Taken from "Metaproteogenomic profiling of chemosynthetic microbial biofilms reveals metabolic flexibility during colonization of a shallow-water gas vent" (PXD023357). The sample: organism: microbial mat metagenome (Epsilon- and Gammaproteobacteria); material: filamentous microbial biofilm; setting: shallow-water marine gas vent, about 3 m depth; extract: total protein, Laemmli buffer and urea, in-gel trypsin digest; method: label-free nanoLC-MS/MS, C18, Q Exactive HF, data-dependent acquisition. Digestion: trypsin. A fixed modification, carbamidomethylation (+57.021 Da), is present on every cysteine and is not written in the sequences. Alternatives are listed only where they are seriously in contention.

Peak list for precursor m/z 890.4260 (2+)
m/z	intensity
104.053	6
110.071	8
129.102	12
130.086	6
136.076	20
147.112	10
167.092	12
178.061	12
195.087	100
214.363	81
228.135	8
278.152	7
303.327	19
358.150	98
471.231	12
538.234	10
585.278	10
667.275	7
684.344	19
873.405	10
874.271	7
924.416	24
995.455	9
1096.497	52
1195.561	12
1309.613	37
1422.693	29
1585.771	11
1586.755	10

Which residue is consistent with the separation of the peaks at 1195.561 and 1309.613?
The gap is 114.052, which matches asparagine (N), residue mass 114.043.

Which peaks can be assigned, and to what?
m/z 147.112: y1
m/z 278.152: y2
m/z 538.234: y4
m/z 667.275: y5
m/z 924.416: y8
m/z 995.455: y9
m/z 1096.497: y10
m/z 1195.561: y11
m/z 1309.613: y12
m/z 1422.693: y13
m/z 1585.771: y14
m/z 195.087: b2
m/z 358.150: b3
m/z 471.231: b4
m/z 585.278: b5
m/z 684.344: b6
m/z 129.102: y1-H2O
m/z 130.086: y1-NH3
m/z 167.092: a2
m/z 228.135: int(LN)
m/z 104.053: imm(M)
m/z 110.071: imm(H)
m/z 136.076: imm(Y)

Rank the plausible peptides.
GHYLNVTAGTVEEMMK, very high